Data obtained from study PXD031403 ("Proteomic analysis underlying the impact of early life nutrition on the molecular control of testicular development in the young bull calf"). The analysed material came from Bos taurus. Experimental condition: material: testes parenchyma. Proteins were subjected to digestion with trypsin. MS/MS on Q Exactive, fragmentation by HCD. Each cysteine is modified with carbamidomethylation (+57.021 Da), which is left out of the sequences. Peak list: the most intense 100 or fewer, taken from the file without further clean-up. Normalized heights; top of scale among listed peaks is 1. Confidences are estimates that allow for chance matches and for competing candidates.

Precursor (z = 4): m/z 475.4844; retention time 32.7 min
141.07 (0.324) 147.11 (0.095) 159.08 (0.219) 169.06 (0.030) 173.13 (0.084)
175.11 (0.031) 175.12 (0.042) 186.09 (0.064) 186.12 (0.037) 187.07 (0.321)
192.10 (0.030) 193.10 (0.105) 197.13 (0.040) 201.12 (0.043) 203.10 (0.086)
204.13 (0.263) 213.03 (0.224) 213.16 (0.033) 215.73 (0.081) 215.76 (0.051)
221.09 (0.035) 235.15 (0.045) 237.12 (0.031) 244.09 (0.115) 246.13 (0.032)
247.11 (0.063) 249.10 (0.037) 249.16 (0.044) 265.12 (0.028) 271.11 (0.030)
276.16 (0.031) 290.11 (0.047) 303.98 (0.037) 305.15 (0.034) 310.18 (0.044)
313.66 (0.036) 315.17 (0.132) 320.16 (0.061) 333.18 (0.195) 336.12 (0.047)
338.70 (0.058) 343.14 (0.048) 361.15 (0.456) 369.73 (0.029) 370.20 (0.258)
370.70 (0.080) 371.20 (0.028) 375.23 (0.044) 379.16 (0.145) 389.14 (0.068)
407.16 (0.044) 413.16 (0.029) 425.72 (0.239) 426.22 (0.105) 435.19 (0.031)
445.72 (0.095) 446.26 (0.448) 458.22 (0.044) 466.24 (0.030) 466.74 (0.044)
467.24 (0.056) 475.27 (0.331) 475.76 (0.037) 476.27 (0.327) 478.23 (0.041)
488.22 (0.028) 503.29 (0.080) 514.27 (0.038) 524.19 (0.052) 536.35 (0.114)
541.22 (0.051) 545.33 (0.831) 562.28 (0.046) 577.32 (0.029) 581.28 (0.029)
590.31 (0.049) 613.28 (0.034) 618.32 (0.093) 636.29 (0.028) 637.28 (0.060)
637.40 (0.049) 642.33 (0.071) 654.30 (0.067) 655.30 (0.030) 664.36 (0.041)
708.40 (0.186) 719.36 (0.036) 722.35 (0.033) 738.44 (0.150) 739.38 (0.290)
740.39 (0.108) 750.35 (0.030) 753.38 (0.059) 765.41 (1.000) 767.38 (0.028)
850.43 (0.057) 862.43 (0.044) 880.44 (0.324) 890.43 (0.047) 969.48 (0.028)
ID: QHM[Oxidation]QLLYTEPGATHTR
Conf.: 99%
Calculated monoisotopic mass: 1897.9105 Da
Error: -1.0 ppm
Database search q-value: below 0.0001
Neutral mass: 1897.908 Da
Residues whose order the peaks leave open: Q1-M3, T8-E9, G11-A12, T13-R16
Fragment ions: 739.38 = y7 | 370.20 = y7++ | 425.72 = y8-H2O++ | 740.39 = y7 13C | 426.22 = y8-H2O++ 13C | 370.70 = y7++ 13C | 642.33 = y6 | 654.30 = b5 | 637.28 = b5-NH3 | 524.19 = b4-NH3 | 541.22 = b4 | 514.27 = y4 | 249.10 = b2-NH3 | 722.35 = y7-NH3 | 655.30 = b5 13C | 271.11 = b4++ | 750.35 = b6-NH3 | 413.16 = b3 | 636.29 = b5-H2O | 969.48 = y9 | 371.20 = y7++ 13C2 | 767.38 = b6